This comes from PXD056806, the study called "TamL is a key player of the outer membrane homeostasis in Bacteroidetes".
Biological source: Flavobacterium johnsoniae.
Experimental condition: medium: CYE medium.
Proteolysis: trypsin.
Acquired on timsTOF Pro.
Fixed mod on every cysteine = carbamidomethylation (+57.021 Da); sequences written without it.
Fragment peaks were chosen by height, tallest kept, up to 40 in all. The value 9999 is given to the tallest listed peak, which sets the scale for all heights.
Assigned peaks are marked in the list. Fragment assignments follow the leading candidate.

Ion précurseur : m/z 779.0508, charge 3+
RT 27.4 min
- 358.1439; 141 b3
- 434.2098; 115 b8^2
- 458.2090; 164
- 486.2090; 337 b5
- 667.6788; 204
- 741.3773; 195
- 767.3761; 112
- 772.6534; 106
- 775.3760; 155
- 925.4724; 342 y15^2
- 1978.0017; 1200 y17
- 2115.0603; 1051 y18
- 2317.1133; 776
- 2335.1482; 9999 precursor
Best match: GYHGAPQRPYKPRPVYGYND [60%]
Precursor neutral mass: 2334.131 Da